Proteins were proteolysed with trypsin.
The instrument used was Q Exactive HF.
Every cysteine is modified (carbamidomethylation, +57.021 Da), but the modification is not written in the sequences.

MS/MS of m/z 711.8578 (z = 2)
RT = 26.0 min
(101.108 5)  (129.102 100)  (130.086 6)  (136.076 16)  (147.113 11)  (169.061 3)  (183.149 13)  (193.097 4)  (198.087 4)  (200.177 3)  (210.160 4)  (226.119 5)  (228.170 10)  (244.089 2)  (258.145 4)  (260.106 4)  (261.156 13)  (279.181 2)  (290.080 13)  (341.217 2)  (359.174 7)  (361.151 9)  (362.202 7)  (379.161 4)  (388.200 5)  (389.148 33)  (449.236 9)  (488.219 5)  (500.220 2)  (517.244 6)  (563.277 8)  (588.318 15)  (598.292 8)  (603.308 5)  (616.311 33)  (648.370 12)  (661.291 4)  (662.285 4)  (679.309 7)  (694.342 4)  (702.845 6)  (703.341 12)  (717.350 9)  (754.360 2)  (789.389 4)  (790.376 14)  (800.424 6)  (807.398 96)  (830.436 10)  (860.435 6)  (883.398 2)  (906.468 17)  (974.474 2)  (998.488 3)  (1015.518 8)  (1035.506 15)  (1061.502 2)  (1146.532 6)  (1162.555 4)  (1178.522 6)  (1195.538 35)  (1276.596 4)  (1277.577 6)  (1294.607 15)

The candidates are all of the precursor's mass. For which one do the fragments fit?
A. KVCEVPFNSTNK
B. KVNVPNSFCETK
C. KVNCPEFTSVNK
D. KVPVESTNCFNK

Option A: KVCEVPFNSTNK. Matched b and y ion counts: 19 for A, 5 for B, 7 for C and 8 for D.

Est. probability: 99%
Fragment assignments:
- y1, 147.113
- y2, 261.156
- y3, 362.202
- y4, 449.236
- y5, 563.277
- y7, 807.398
- y8, 906.468
- y9, 1035.506
- y10, 1195.538
- y11, 1294.607
- b2, 228.170
- b3, 388.200
- b4, 517.244
- b5, 616.311
- b7, 860.435
- b8, 974.474
- b9, 1061.502
- b10, 1162.555
- b11, 1276.596
- y1-H2O, 129.102
- y1-NH3, 130.086
- y7-H2O, 789.389
- y7-NH3, 790.376
- y10-NH3, 1178.522
- y11-NH3, 1277.577
- b2-H2O, 210.160
- b4-NH3, 500.220
- a1, 101.108
- a2, 200.177
- a5, 588.318
- precursor-H2O++, 702.845
- precursor-NH3++, 703.341
- internal VC, 260.106
- internal CE, 290.080
- internal VCE, 389.148
- internal VCEV, 488.219
- internal PFNSTN, 661.291
Probable second peptide in the scan: EGGYGQLNAEQQK [z=2] - y5 603.308, y6 717.350, y7 830.436, y9 1015.518